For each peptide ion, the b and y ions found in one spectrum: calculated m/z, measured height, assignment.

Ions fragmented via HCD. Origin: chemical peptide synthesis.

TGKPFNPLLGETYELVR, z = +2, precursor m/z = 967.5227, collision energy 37
159.076; 20 = b2
175.119; 250 = y1
274.187; 40 = y2
287.171; 100 = b3
384.224; 70 = b4
387.271; 150 = y3
516.314; 50 = y4
531.293; 100 = b5
645.336; 70 = b6
679.377; 60 = y5
774.391; 20 = b14²⁺
780.425; 180 = y6
855.472; 10 = b8
888.488; 10 = y15²⁺
909.468; 60 = y7
966.489; 549 = y8
1079.573; 320 = y9
1192.657; 140 = y10
1289.710; 999 = y11
1403.753; 180 = y12
1550.821; 90 = y13
1647.874; 260 = y14

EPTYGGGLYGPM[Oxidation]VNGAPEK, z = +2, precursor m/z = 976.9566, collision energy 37
147.113; 160 = y1
227.103; 340 = b2
276.155; 110 = y2
328.150; 60 = b3
373.208; 999 = y3
444.245; 120 = y4
479.737; 30 = y9²⁺
491.214; 50 = b4
501.267; 220 = y5
508.247; 50 = y10²⁺
615.310; 280 = y6
646.321; 30 = y12²⁺
662.278; 30 = b7
714.378; 120 = y7
775.362; 20 = b8
938.425; 20 = b9
958.466; 80 = y9
995.447; 30 = b10
1015.488; 140 = y10
1178.551; 70 = y11
1291.635; 20 = y12
1462.699; 20 = y15

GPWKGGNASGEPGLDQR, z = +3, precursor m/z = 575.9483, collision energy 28
155.081; 50 = b2
175.119; 10 = y1
303.178; 210 = y2
341.161; 50 = b3
343.185; 909 = y6²⁺
384.693; 30 = b8²⁺
418.204; 60 = y3
428.209; 40 = b9²⁺
456.720; 30 = b10²⁺
469.256; 30 = b4
515.252; 30 = y10²⁺
521.241; 70 = b11²⁺
531.289; 40 = y4
588.310; 170 = y5
685.363; 999 = y6
693.342; 10 = y14²⁺
697.342; 30 = b7
768.379; 100 = b8
786.382; 20 = y15²⁺
814.405; 30 = y7
855.411; 70 = b9
871.427; 110 = y8
912.432; 130 = b10
958.459; 30 = y9
1041.475; 220 = b11

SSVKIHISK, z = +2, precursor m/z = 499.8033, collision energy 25
147.113; 642 = y1
175.071; 214 = b2
234.145; 999 = y2
274.140; 71 = b3
347.229; 285 = y3
363.237; 71 = y6²⁺
383.235; 143 = b7²⁺
412.771; 642 = y7²⁺
426.751; 285 = b8²⁺
456.287; 357 = y8²⁺
484.288; 285 = y4
515.319; 214 = b5
597.372; 571 = y5
652.378; 428 = b6
725.467; 571 = y6
765.462; 785 = b7
824.535; 214 = y7
852.494; 285 = b8

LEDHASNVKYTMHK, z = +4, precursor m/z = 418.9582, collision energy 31
147.113; 689 = y1
243.134; 40 = b2
248.114; 60 = b4²⁺
258.634; 50 = y4²⁺
284.172; 400 = y2
340.165; 60 = y5²⁺
404.213; 60 = y6²⁺
415.212; 210 = y3
439.224; 160 = y11³⁺
477.566; 180 = y12³⁺
509.573; 160 = b13³⁺
516.260; 330 = y4
520.581; 190 = y13³⁺
554.284; 180 = y9²⁺
589.803; 240 = y10²⁺
658.332; 130 = y11²⁺
679.323; 999 = y5
767.332; 180 = b7
807.418; 280 = y6
866.400; 50 = b8

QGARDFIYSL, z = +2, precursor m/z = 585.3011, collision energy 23
132.102; 130 = y1
219.134; 919 = y2
338.164; 20 = b6²⁺
382.197; 340 = y3
394.706; 140 = b7²⁺
476.238; 360 = b8²⁺
495.281; 10 = y4
519.754; 410 = b9²⁺
528.253; 20 = b5
675.321; 90 = b6
788.405; 999 = b7
951.468; 989 = b8
984.515; 20 = y8
1038.500; 160 = b9
1041.536; 20 = y9

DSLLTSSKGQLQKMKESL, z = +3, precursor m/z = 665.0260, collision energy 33
132.102; 969 = y1
203.066; 560 = b2
219.134; 288 = y2
316.150; 560 = b3
429.234; 197 = b4
476.271; 272 = y4
607.312; 333 = y5
645.366; 151 = y11²⁺
688.882; 166 = y12²⁺
732.398; 530 = y13²⁺
735.407; 227 = y6
782.922; 999 = y14²⁺
839.464; 545 = y15²⁺
896.006; 106 = y16²⁺
976.550; 91 = y8
1161.630; 136 = y10

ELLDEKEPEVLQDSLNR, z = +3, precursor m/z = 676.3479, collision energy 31
175.119; 254 = y1
243.134; 460 = b2
289.162; 143 = y2
356.218; 32 = b3
366.685; 16 = y6²⁺
402.246; 95 = y3
423.227; 48 = y7²⁺
471.245; 32 = b4
489.278; 666 = y4
585.809; 95 = y10²⁺
600.288; 32 = b5
604.305; 999 = y5
648.340; 48 = b11²⁺
728.383; 32 = b6
732.363; 983 = y6
778.899; 48 = y13²⁺
836.413; 95 = y14²⁺
845.448; 602 = y7
857.425; 111 = b7
869.941; 32 = b15²⁺
892.955; 79 = y15²⁺
944.516; 159 = y8
954.478; 79 = b8
1073.559; 48 = y9
1083.520; 143 = b9
1170.611; 412 = y10
1182.589; 159 = b10
1299.654; 95 = y11

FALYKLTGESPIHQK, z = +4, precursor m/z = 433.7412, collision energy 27
147.113; 110 = y1
206.619; 70 = y3²⁺
219.113; 669 = b2
275.171; 180 = y2
311.687; 699 = y5²⁺
332.197; 110 = b3
355.203; 589 = y6²⁺
412.230; 549 = y3
413.235; 240 = y11³⁺
419.725; 40 = y7²⁺
448.235; 200 = y8²⁺
467.589; 280 = y12³⁺
495.260; 50 = b4
498.759; 320 = y9²⁺
505.284; 739 = y13³⁺
512.279; 40 = b9²⁺
525.314; 220 = y4
528.963; 360 = y14³⁺
555.301; 270 = y10²⁺
555.795; 210 = b10²⁺
619.349; 569 = y11²⁺
622.367; 999 = y5
700.880; 749 = y12²⁺
709.399; 400 = y6
729.393; 50 = b13²⁺
736.439; 20 = b6
757.422; 50 = y13²⁺
838.442; 70 = y7
895.463; 200 = y8
996.511; 170 = y9
1109.595; 150 = y10
1110.583; 90 = b10

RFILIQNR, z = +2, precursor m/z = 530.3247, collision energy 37
175.119; 999 = y1
289.162; 83 = y2
304.177; 42 = b2
417.261; 166 = b3
756.473; 458 = y6
771.488; 208 = b6
885.531; 166 = b7
903.541; 624 = y7